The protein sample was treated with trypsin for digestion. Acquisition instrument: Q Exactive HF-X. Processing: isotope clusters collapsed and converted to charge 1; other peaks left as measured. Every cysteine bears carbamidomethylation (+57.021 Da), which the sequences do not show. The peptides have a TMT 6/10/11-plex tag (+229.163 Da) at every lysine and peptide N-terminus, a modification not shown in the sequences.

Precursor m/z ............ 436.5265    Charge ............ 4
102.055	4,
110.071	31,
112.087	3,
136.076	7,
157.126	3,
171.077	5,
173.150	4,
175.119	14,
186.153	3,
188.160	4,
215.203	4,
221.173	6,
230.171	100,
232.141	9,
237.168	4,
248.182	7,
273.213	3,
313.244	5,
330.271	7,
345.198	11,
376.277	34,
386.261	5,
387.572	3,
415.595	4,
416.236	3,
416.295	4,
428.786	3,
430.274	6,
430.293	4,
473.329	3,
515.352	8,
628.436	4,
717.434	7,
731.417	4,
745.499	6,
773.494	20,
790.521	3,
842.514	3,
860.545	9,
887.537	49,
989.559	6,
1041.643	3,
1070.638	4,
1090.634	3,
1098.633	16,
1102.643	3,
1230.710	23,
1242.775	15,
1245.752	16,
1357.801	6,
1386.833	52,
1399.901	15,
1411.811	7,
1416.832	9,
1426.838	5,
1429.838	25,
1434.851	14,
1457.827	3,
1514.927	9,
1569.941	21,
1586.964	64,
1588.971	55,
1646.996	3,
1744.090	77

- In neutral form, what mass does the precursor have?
  The expression (m/z − 1.00728) × 4 evaluates to 1742.077 Da.

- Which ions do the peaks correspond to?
  376.28 [y1+ +K]; 428.79 [y5++]; 345.20 [b1+ +D]; 416.24 [b2+ +A]; 773.49 [b3+ +K]; 887.54 [b4+ +N]; 1098.63 [b6+ +PN]; 515.35 [y2-NH3+]; 628.44 [y3-NH3+]; 745.50 [a3+]; 1070.64 [a6+]; 112.09 [imm(R-NH3)]; 230.17 [whole tag]

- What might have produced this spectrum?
  DAKNPNLRK (secure)

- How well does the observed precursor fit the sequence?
  The error is -0.1 ppm, given a calculated m/z of 436.5266.

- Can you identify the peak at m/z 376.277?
  That's y1+ at m/z 376.277, in other words the last residue (K), charge 1+.

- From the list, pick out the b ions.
  b1, b2, b3, b4 and b6.

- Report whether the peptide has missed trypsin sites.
  Missed sites: 2, after K3 and R8.